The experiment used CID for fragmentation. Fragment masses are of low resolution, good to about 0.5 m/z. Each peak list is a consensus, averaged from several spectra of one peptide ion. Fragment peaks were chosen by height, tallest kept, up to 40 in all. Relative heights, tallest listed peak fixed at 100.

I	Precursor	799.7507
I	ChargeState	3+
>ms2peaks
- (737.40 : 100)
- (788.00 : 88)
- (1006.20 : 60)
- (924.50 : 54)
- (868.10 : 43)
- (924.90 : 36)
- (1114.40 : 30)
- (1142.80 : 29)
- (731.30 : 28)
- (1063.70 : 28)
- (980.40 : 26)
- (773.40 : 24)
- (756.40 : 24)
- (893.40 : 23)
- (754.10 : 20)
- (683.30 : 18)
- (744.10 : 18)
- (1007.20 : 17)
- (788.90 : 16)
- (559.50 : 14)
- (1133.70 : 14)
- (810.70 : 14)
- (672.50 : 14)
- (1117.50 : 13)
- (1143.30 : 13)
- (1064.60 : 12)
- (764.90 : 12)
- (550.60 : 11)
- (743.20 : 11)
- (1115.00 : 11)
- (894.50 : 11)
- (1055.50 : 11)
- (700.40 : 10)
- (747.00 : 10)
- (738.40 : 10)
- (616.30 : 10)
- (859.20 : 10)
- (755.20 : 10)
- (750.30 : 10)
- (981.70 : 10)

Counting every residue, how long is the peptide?
The peptide is 20 residues long.

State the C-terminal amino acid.
Lysine, symbol K.

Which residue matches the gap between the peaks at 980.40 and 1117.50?
The gap is 137.10, which matches histidine (H), residue mass 137.06.

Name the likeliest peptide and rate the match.
LGTDYLDLYLLHSPIPFYEK
Estimated probability: 0.99

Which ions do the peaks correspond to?
y9^2 559.50; y11^2 672.50; y5 683.30; b12-H2O^2 700.40; y18^3 743.20; y12^2 754.10; y13^2 810.70; y14^2 868.10; y7 893.40; y7 13C 894.50; y15^2 924.50; y8 980.40; y16^2 1006.20; y17^2 1063.70; y18^2 1114.40; y9 1117.50; y19^2 1142.80